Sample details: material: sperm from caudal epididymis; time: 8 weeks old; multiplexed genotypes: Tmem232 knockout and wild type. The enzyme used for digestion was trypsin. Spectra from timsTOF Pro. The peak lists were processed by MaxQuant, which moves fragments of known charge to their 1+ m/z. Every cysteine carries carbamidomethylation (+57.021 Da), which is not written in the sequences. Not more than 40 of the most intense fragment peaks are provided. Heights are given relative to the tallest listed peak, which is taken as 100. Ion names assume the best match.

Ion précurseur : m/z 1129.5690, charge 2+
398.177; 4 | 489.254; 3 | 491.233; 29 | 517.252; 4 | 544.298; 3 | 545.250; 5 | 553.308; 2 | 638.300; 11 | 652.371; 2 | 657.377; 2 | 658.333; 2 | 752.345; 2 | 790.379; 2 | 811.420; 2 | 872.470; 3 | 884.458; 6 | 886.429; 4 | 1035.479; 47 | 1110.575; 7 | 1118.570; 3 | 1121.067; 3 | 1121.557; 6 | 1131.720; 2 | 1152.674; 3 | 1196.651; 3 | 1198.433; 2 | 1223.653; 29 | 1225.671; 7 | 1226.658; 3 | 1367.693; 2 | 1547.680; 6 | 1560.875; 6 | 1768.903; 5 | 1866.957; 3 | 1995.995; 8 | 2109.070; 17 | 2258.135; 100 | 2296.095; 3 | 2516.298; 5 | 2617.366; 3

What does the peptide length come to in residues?
19 residues long.

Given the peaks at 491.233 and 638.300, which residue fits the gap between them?
The spacing comes out at 147.067. That corresponds to phenylalanine (F), residue mass 147.068.

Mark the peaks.
parent (2258.135); y8 (1035.479); y4 (491.233); b11 (1223.653); b18 (2109.070); y5 (638.300); b17 (1995.995); b10 (1110.575); b15^2+ (884.458); int. PWNF (545.250); parent-17^2+ (1121.067); int. FPML (489.254); b6 (652.371); b5 (553.308); y6 (752.345)

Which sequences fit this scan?
1. REPIGVCGQIIPWNFPMLM (confidence 99%)

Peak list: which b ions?
b5, b6, b10, b11, b15, b17 and b18.